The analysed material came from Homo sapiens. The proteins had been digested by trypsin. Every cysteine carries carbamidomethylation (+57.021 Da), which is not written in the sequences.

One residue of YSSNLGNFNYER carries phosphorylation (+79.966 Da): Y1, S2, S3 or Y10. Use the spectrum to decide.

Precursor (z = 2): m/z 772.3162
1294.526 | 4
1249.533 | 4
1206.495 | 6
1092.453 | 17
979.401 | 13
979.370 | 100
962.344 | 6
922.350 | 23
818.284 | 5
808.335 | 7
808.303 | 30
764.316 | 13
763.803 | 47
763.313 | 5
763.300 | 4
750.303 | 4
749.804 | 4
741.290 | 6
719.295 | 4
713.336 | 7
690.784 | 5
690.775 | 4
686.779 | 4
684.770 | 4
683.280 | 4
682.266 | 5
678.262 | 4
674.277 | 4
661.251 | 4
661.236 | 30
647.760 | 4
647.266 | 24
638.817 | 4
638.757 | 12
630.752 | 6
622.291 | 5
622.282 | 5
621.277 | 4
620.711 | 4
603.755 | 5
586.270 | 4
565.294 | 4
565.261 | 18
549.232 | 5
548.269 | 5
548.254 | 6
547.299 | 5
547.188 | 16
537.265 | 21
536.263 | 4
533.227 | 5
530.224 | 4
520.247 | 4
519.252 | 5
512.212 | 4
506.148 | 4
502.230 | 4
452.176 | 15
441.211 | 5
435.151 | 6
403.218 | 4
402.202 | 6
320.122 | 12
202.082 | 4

Placement on Y10 fits y4 at 661.236, y5 at 808.303 and y7 at 979.370; placement on S3 does not. ion(s): y4 at 661.236, y5 at 808.303 and y7 at 979.370 | fits: Y10 | does not fit: S2. Y10 fits y4 at 661.236, y5 at 808.303 and y7 at 979.370; the alternative, Y1, fails to. Site: Y10. Peptide: YSSNLGNFNY[Phospho]ER.

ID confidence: 99%
Ions assigned:
202.08 internal SN
320.12 b3-H2O
402.20 internal SSNL
435.15 b4-NH3
452.18 b4
537.27 a5
547.19 y3
565.26 b5
603.76 y9^2+
622.28 b6
638.76 y10-NH3^2+
647.27 y10^2+
661.24 y4
682.27 y11-NH3^2+
690.78 y11^2+
719.30 b7-NH3
763.31 prec-H2O^2+
763.80 prec-NH3^2+
808.30 y5
922.35 y6
962.34 y7-NH3
979.37 y7
1092.45 y8
1206.50 y9